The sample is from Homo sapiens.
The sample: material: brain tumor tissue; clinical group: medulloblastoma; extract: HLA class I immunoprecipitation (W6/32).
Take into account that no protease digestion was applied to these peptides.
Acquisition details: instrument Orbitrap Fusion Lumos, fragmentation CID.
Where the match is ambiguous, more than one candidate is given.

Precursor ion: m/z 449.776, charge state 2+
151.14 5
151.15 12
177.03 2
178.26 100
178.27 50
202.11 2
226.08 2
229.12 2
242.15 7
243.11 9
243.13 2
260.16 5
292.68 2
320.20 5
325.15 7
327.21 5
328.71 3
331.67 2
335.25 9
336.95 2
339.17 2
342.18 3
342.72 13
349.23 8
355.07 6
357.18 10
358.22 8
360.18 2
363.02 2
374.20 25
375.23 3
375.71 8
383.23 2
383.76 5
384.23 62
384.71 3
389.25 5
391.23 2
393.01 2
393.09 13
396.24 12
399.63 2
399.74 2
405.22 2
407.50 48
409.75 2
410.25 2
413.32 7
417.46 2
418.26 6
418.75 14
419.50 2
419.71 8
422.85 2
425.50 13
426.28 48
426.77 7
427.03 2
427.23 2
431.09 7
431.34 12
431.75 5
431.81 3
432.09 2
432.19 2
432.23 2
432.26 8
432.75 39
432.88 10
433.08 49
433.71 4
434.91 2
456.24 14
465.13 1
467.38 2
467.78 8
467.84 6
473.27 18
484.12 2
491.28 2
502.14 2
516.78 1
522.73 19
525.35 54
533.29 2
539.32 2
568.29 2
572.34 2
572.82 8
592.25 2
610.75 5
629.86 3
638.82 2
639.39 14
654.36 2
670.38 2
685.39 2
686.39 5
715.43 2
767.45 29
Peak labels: [(260.16, "y2"), (374.20, "y3"), (473.27, "y4"), (572.34, "y5"), (327.21, "b3"), (426.28, "b4"), (525.35, "b5"), (639.39, "b6"), (320.20, "b6++"), (767.45, "b7"), (384.23, "b7++"), (242.15, "y2-H2O"), (243.13, "y2-NH3"), (357.18, "y3-NH3"), (456.24, "y4-NH3"), (375.23, "b7-H2O++"), (375.71, "b7-NH3++"), (342.18, "int(VNQ)")]
Peptide: RVAVVNQI - high
PTMs: none
Elemental formula: C39H71N13O11
Theoretical neutral mass: 897.5396 Da
Bonds covered: 5 of 7
Protein match: Spectrin beta chain, non-erythrocytic 1 (SPTBN1, Q01082)
Position in protein: 904-911
Protein's organism: Homo sapiens
Stretches of unproven order: R1-A3